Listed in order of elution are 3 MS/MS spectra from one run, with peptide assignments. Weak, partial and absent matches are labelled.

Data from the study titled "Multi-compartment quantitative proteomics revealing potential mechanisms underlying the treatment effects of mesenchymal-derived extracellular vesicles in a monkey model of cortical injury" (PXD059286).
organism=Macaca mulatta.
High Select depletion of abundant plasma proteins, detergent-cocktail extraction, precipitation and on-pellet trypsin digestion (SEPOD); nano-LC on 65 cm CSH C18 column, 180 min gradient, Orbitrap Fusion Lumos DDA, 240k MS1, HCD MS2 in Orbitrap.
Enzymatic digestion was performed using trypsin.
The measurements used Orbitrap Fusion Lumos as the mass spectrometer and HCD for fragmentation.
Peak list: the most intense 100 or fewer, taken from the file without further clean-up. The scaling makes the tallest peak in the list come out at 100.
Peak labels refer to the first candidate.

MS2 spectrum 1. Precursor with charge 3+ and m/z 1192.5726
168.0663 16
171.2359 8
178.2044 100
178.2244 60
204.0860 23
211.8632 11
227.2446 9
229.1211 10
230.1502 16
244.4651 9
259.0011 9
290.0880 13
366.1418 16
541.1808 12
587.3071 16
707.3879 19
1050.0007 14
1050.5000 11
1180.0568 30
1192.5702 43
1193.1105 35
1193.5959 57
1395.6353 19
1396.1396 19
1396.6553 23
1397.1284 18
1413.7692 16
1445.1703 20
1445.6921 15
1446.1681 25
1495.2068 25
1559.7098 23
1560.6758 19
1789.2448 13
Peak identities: 1445.17: y26++ | 1395.64: y25++ | 1396.14: y25++ iso1 | 707.39: y12++ | 1413.77: y12+ | 587.31: b5+ | 1050.00: y18++ | 1050.50: y18++ iso1 | 229.12: b2+
Proposed peptides:
1. EVTKEVVTSEDGSDC(cam)PEAIDLGIGTLDEFRHR with an M+1 precursor: uncertain, 60%

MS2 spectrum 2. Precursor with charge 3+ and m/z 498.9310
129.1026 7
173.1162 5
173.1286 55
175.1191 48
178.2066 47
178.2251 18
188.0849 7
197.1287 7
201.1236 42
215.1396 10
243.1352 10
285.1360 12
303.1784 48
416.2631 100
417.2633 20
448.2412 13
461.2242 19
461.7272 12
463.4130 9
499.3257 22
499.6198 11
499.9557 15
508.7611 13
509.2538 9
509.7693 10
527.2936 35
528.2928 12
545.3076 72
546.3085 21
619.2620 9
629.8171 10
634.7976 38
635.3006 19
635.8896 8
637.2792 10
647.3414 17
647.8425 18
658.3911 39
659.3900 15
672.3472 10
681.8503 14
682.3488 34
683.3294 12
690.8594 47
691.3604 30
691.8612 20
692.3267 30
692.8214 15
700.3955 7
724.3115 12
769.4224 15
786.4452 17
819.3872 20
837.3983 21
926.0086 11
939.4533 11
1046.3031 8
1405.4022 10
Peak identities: 416.26: y3+ | 545.31: y4+ | 173.13: a2+ | 303.18: y2+ | 175.12: y1+ | 201.12: b2+ | 658.39: y5+ | 527.29: y4-H2O+ | 682.35: y11-H2O++ | 546.31: y4+ iso1 | 837.40: b7+ | 417.26: y3+ iso1 | 819.39: b7-H2O+ | 461.22: y7-H2O++ | 647.84: y10++ | 786.45: y6+ | 769.42: y6-NH3+ | 659.39: y5+ iso1 | 461.73: y7-H2O++ iso1 | 528.29: y4-H2O+ iso1 | 939.45: y7+ | 243.14: int(LE) | 215.14: int(LE-CO)
Proposed peptides:
1. LSLEIEQLELQR with an aluminium ion in place of three protons (+23.958 Da); the site is not settled: probable, 90%

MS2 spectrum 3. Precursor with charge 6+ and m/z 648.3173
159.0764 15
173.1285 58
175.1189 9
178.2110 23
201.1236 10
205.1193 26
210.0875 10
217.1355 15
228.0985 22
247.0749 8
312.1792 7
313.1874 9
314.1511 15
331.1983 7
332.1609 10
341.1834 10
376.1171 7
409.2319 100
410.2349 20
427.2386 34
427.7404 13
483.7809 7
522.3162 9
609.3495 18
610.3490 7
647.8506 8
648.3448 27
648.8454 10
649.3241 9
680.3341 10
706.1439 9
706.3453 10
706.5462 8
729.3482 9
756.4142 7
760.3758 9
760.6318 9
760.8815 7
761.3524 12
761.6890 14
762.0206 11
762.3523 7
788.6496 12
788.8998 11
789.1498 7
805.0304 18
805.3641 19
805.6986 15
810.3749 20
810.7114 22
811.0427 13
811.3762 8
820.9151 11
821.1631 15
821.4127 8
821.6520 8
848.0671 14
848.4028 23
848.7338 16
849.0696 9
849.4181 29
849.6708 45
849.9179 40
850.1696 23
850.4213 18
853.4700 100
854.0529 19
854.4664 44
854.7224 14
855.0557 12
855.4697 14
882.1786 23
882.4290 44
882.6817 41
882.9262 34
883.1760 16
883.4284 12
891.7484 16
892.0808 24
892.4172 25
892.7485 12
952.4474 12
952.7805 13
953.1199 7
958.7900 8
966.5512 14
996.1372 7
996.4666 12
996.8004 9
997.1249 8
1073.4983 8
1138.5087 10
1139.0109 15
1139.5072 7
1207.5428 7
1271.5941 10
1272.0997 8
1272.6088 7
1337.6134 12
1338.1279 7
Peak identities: 409.23: y3+ | 853.47: y7+ | 854.47: y7+ iso1 | 427.24: y7++ | 205.12: y3++ | 228.10: b3-H2O+ | 410.23: y3+ iso1 | 609.35: y5+ | 159.08: b2+ | 314.15: int(PFS-H2O) | 966.55: y8+ | 855.47: y7+ iso2 | 427.74: y7++ iso1 | 341.18: b4-H2O+ | 332.16: int(PFS) | 522.32: y4+ | 175.12: y1+ | 610.35: y5+ iso1 | 483.78: y8++ | 376.12: int(MDE) | 756.41: y6+ | 312.18: y2+
Proposed peptides:
1. ASSIMDELFQDRFFAREPQDSYHFLPFSLPHR with an M+1 precursor: probable, 85%
Taxon: Macaca mulatta